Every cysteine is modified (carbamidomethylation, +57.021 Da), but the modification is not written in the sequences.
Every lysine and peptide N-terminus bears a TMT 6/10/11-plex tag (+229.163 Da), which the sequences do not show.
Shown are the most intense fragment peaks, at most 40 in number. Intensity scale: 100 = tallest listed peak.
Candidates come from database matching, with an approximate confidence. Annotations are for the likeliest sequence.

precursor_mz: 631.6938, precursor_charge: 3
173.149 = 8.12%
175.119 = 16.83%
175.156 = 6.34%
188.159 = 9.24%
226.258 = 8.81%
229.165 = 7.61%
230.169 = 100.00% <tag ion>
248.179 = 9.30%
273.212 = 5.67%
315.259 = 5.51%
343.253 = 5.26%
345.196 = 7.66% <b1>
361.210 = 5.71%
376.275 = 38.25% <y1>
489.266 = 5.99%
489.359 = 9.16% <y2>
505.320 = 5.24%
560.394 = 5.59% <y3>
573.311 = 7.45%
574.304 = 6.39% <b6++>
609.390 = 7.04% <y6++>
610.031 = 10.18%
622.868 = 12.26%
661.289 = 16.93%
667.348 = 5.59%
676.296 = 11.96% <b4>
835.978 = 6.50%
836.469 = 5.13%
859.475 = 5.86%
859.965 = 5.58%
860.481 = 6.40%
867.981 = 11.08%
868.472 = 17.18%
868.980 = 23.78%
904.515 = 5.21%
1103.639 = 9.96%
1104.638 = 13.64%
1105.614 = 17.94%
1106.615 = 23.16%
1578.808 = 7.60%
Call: DSEDKNWALK [99%]
Mods: only the fixed ones
Calculated monoisotopic mass: 1892.0612 Da
Bond coverage: 6 of 9
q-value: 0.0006
Taxon: Homo sapiens
Stretches of unproven order: S2-D4, K5-N6

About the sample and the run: In terms of species, the sample is from Homo sapiens. Digestion enzyme: trypsin. The spectra come from Orbitrap Fusion, and fragmentation was by HCD.